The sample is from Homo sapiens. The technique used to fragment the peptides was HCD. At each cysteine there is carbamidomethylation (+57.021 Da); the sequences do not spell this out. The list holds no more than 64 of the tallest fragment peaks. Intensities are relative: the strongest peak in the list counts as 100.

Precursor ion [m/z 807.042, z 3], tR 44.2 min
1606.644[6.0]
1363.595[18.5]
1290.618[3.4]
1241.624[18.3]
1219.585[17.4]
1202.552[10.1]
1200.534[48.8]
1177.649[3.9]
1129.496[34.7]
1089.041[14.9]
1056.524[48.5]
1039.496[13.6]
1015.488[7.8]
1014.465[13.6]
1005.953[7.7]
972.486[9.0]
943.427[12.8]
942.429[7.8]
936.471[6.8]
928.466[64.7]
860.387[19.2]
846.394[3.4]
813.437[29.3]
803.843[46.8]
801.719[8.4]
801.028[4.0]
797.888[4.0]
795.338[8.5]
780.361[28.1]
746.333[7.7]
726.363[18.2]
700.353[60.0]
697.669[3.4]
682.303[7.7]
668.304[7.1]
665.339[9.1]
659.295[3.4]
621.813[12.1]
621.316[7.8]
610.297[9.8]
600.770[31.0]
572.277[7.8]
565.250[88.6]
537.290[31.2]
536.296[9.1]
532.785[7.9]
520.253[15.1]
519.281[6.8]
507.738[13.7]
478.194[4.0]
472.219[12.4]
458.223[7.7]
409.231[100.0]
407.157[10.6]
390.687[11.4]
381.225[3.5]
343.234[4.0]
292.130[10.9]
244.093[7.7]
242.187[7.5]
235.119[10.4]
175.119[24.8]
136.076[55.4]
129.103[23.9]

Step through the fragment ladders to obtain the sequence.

The precursor's neutral mass is 2418.104 Da, given m/z 807.042 and charge 3+.

y series | from C-terminus | start H2O + H+ (19.018):
y1 175.119: +156.101 = R
y3 409.231: +234.112 = a gap that fits A + Y, or F + S, or H + P (order open)
y4 537.290: +128.059 = Q
y5 700.353: +163.063 = Y
y6 813.437: +113.084 = L/I
y7 928.466: +115.029 = D
y8 1056.524: +128.058 = Q
y9 1219.585: +163.061 = Y
y10 1290.618: +71.033 = A
Subtract the last y ion from the whole peptide (MH+): 1128.49 = an unresolved gap

For the b series, read from the N-terminus and start from a proton (1.007):
b ion 536.296: +535.289 = an unresolved gap
b ion 665.339: +129.043 = E
b ion 780.361: +115.022 = D
b ion 943.427: +163.066 = Y
b ion 1014.465: +71.038 = A
b ion 1129.496: +115.031 = D
b ion 1200.534: +71.038 = A
b ion 1363.595: +163.061 = Y

What the steps support is (535.289 Da)EDYADAYQDLYQ(234.112 Da)R; they leave the rest open. Read L as L or I.

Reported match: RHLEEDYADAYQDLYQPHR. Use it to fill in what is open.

535.289: RHLE, 535.287 by calculation
234.112: PH, 234.112 by calculation
Peptide mass: 2418.099 Da (calculated).

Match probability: 0.99
Fragment annotation: 175.119 y1; 409.231 y3; 537.290 y4; 700.353 y5; 813.437 y6; 928.466 y7; 1056.524 y8; 1219.585 y9; 610.297 y9++; 1290.618 y10; 536.296 b4; 665.339 b5; 780.361 b6; 390.687 b6++; 943.427 b7; 472.219 b7++; 1014.465 b8; 507.738 b8++; 1129.496 b9; 565.250 b9++; 1200.534 b10; 600.770 b10++; 1363.595 b11; 682.303 b11++; 746.333 b12++; 803.843 b13++; 860.387 b14++; 1005.953 b16++; 519.281 y4-H2O; 1039.496 y8-NH3; 1202.552 y9-NH3; 795.338 b13-NH3++; 801.028 p-H2O+++; 235.119 PH internal; 244.093 QD internal; 292.130 YQ internal; 407.157 YQD internal; 478.194 DAYQ internal; 136.076 Y immonium